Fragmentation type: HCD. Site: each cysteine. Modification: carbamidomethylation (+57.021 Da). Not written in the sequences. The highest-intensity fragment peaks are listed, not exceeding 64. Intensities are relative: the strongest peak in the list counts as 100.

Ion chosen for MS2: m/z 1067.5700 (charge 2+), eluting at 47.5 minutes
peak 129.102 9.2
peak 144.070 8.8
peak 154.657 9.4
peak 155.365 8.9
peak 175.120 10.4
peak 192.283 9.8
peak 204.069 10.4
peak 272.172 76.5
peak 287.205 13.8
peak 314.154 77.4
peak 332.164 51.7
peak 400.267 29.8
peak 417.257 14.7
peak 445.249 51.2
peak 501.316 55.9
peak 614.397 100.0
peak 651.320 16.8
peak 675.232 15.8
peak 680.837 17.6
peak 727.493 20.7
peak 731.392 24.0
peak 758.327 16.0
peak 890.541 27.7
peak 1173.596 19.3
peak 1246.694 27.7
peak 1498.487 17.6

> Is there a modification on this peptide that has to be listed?
No modification to report.

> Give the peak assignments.
175.12 -> y1, 272.17 -> y2, 400.27 -> y3, 501.32 -> y4, 614.40 -> y5, 890.54 -> y7, 1246.69 -> y10, 731.39 -> y12²⁺, 332.16 -> b3, 445.25 -> b4, 314.15 -> b3-H2O, 417.26 -> a4

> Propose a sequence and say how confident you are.
LSMLIDSQNNQYILTKPR
Reliability: 0.99